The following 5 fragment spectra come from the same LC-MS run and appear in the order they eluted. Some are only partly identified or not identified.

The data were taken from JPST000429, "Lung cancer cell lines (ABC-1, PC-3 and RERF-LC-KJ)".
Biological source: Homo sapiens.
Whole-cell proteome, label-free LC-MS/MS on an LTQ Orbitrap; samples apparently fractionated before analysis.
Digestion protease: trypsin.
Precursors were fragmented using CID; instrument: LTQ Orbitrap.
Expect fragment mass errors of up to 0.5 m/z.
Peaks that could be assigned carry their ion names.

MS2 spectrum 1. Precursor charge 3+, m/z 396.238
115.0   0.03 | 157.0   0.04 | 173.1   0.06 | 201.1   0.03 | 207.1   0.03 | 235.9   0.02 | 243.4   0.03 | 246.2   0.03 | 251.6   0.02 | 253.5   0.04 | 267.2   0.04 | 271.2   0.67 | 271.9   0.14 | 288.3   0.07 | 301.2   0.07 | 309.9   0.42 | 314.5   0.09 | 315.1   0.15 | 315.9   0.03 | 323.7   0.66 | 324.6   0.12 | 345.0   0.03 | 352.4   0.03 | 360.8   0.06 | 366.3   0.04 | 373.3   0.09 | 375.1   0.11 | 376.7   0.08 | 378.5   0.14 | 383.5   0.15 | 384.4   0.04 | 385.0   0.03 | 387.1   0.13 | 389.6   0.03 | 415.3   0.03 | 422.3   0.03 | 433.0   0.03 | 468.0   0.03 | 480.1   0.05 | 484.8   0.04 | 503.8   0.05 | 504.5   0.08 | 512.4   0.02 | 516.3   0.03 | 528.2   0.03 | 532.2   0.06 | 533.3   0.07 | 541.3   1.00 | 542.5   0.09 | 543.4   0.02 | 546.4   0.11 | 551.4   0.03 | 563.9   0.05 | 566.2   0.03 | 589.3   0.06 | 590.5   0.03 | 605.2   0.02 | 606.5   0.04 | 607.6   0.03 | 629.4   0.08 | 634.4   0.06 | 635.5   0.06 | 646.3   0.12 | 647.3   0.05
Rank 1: unknown

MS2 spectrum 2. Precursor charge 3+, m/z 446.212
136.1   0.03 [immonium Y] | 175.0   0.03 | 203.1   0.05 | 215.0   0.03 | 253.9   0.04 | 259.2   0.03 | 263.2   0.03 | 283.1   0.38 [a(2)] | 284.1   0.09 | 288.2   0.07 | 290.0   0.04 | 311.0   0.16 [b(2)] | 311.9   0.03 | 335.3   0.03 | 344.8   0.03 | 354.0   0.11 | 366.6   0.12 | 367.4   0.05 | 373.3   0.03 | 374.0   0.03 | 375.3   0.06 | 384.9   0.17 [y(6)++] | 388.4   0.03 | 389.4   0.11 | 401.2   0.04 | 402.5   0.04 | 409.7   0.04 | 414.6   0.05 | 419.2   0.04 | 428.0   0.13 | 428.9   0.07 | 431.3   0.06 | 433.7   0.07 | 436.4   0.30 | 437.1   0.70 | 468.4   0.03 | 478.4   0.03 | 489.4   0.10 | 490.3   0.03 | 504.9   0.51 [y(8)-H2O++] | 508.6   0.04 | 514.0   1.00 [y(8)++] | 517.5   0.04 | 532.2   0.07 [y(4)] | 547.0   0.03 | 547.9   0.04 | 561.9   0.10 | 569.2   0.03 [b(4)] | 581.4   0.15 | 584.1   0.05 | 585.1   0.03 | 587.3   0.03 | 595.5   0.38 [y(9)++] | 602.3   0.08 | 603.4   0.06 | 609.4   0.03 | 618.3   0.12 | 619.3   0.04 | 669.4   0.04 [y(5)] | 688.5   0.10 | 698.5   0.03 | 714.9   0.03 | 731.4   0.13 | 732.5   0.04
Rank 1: FYEEVHDLER
Confidence: weak

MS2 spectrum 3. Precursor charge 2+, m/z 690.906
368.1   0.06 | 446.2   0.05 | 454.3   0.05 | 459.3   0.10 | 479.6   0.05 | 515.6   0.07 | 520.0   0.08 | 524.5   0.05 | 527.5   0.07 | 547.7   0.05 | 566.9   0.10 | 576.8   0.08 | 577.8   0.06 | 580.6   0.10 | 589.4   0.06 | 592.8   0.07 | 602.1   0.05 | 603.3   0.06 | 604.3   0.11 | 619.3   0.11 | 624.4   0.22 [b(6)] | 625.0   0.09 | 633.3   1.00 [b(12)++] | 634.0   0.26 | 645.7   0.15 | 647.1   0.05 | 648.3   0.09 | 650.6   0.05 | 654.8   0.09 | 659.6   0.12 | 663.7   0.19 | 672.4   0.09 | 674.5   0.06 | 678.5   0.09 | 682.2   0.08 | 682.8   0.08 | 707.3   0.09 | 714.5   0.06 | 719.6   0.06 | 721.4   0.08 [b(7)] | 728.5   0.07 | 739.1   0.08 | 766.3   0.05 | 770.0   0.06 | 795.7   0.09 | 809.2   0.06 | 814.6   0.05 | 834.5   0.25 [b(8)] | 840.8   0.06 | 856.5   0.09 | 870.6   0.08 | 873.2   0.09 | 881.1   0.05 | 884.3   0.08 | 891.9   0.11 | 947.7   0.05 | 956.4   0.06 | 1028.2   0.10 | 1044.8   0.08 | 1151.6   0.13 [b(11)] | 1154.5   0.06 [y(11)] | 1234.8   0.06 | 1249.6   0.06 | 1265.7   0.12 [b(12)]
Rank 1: ILSGRPPLGFLNP
Confidence: very strong

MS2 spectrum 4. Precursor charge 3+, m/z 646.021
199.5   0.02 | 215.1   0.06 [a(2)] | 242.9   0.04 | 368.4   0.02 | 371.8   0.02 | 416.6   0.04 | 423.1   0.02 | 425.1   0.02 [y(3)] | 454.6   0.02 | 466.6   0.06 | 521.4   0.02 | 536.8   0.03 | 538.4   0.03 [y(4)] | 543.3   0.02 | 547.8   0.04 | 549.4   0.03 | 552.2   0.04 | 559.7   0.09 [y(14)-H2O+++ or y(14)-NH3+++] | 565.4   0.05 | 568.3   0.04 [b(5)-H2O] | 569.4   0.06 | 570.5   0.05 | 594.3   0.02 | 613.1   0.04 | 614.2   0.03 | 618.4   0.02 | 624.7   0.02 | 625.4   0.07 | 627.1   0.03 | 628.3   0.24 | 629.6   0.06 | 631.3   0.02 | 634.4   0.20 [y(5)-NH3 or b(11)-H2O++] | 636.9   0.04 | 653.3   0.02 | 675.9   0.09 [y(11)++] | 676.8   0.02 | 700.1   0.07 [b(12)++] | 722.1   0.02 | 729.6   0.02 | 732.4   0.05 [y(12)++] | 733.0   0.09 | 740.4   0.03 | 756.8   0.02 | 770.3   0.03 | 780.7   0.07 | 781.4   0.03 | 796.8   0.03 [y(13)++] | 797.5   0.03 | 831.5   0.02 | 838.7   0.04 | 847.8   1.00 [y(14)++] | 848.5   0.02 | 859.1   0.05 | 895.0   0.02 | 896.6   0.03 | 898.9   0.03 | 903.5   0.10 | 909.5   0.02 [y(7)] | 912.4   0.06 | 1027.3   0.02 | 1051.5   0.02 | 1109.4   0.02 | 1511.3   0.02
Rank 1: LETEIEALKEELLFMK
Confidence: very strong

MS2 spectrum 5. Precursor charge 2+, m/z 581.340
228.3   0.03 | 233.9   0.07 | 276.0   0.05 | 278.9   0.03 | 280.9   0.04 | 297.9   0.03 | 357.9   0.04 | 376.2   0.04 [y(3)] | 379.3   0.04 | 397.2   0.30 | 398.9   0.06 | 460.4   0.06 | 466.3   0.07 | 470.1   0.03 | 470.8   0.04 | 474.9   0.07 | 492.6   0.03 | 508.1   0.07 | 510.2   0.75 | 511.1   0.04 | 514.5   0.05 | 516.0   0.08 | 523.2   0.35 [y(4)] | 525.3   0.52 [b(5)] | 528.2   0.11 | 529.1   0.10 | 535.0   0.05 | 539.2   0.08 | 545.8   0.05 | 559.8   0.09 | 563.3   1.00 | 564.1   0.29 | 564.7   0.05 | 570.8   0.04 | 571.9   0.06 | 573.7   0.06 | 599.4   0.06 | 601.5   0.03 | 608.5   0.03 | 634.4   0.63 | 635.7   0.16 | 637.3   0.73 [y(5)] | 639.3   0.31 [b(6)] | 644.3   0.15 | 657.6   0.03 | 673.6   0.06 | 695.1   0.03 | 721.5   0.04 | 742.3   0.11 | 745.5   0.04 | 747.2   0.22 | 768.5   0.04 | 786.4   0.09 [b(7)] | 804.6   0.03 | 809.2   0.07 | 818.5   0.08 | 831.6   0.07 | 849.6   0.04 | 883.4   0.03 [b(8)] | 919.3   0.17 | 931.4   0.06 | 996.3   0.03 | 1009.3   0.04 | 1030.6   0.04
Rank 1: ILQAVNFPFL
Confidence: very strong